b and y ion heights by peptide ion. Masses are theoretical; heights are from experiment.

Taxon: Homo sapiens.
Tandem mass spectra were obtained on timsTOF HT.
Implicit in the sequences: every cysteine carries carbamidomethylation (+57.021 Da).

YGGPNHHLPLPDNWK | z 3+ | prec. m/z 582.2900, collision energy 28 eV
382.17|999 (b7(2+)); 435.23|462 (y7(2+)); 447.24|437 (y3); 487.24|437 (b9(2+)); 491.77|747 (y8(2+)); 562.26|445 (y4); 626.27|386 (b6); 649.82|537 (b12(2+));
659.31|588 (y5); 734.38|504 (y12(2+)); 763.33|453 (b7); 772.40|369 (y6); 791.40|529 (y14(2+)); 869.45|579 (y7); 876.41|621 (b8); 982.54|437 (y8);
1086.55|369 (b10)

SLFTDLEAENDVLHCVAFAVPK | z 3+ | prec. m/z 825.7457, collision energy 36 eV
244.17|274 (y2); 343.23|94 (y3); 348.19|357 (b3); 414.27|137 (y4); 449.24|317 (b4); 514.77|185 (y9(2+)); 561.34|166 (y5); 564.27|365 (b5);
571.31|294 (y10(2+)); 632.38|234 (y6); 677.35|594 (b6); 678.36|205 (y12(2+)); 731.45|166 (y7); 735.38|305 (y13(2+)); 799.90|442 (y14(2+)); 806.39|220 (b7);
835.42|993 (y15(2+)); 877.43|111 (b8); 891.48|88 (y8); 899.94|385 (y16(2+)); 956.49|345 (y17(2+)); 957.95|177 (b17(2+)); 1014.00|154 (y18(2+)); 1028.53|143 (y9);
1031.48|183 (b18(2+)); 1064.52|263 (y19(2+)); 1067.00|203 (b19(2+)); 1116.54|208 (b20(2+)); 1120.52|120 (b10); 1138.06|999 (y20(2+)); 1141.62|160 (y10); 1355.71|106 (y12)

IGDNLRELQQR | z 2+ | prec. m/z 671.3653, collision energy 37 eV
400.18|999 (b4); 544.32|415 (y4); 669.37|522 (b6); 673.36|630 (y5); 911.49|400 (b8); 1039.55|400 (b9); 1167.61|315 (b10)

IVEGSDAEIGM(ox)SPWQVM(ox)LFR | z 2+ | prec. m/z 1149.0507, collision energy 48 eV
322.19|259 (y2); 342.20|466 (b3); 399.22|274 (b4); 435.27|310 (y3); 486.26|321 (b5); 582.31|678 (y4); 601.28|673 (b6); 672.32|999 (b7);
681.38|181 (y5); 801.36|564 (b8); 809.43|616 (y6); 914.45|709 (b9); 971.47|461 (b10); 995.51|155 (y7); 1092.57|637 (y8); 1118.50|248 (b11);
1179.60|181 (y9); 1205.54|683 (b12); 1326.63|300 (y10); 1383.65|357 (y11); 1488.67|176 (b14); 1496.74|197 (y12); 1616.73|254 (b15); 1625.78|135 (y13)

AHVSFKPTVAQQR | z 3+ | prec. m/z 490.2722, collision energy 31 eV
209.10|104 (b2); 301.17|73 (y5(2+)); 303.18|105 (y2); 308.17|606 (b3); 384.21|158 (b7(2+)); 395.20|123 (b4); 400.22|129 (y7(2+)); 431.24|137 (y3);
434.74|78 (b8(2+)); 464.27|84 (y8(2+)); 484.27|55 (b9(2+)); 502.27|558 (y4); 542.27|78 (b5); 581.32|179 (y10(2+)); 601.34|385 (y5); 630.86|123 (y11(2+));
670.37|87 (b6); 702.39|613 (y6); 799.44|999 (y7); 927.54|119 (y8); 1074.61|78 (y9); 1161.64|59 (y10); 1260.71|81 (y11)

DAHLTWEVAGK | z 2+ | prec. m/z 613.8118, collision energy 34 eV
275.17|943 (y3); 324.13|821 (b3); 437.21|500 (b4); 503.28|366 (y5); 538.26|655 (b5); 689.36|344 (y6); 724.34|999 (b6); 790.41|766 (y7);
853.38|455 (b7); 903.49|455 (y8); 952.45|555 (b8); 1040.55|400 (y9)

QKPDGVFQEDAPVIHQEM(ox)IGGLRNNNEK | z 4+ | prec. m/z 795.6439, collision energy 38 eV
695.84|999 (y12(2+)); 772.40|428 (b7); 828.40|632 (y14(2+)); 884.94|928 (y15(2+)); 983.00|846 (y17(2+)); 1018.52|591 (y18(2+)); 1140.56|887 (y20(2+)); 1204.58|489 (y21(2+))

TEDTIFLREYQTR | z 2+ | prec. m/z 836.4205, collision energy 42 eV
276.17|958 (y2); 447.17|643 (b4); 560.26|917 (b5); 567.29|999 (y4); 1268.62|766 (b10)

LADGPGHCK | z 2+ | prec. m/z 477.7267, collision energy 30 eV
300.16|138 (b3); 307.14|81 (y2); 444.20|162 (y3); 501.22|284 (y4); 511.25|75 (b6); 598.28|253 (y5); 648.31|130 (b7); 655.30|940 (y6);
770.33|999 (y7); 808.34|122 (b8); 841.36|395 (y8)

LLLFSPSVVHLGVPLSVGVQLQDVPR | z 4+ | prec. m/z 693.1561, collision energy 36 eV
227.18|999 (b2); 614.33|825 (y5); 727.41|662 (y6); 855.47|604 (y7); 1011.56|290 (y9); 1110.63|407 (y10)

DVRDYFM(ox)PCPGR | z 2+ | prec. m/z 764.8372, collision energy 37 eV
796.36|816 (b6); 880.38|766 (y7); 943.40|866 (b7); 1043.44|999 (y8); 1158.47|799 (y9); 1354.56|633 (b11)

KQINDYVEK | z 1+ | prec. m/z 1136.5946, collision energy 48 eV
370.24|767 (b3); 538.29|753 (y4); 599.31|434 (b5); 762.38|420 (b6); 767.36|463 (y6); 861.45|536 (b7); 880.44|622 (y7); 990.49|869 (b8);
1008.50|999 (y8)

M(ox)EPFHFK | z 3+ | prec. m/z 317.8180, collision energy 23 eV
294.18|366 (y2); 338.18|623 (y5(2+)); 431.24|594 (y3); 521.21|504 (b4); 578.31|999 (y4)

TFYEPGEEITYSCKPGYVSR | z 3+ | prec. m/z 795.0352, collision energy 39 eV
249.12|402 (b2); 361.22|284 (y3); 412.19|272 (b3); 524.28|292 (y4); 527.26|418 (y9(2+)); 541.23|280 (b4); 608.79|349 (y10(2+)); 638.28|150 (b5);
659.32|264 (y11(2+)); 678.36|313 (y6); 806.45|235 (y7); 844.90|638 (y14(2+)); 873.41|219 (y15(2+)); 921.94|999 (y16(2+)); 966.48|126 (y8); 986.46|134 (y17(2+));
1053.51|203 (y9); 1067.99|520 (y18(2+)); 1167.52|244 (b10); 1216.58|183 (y10); 1317.63|288 (y11)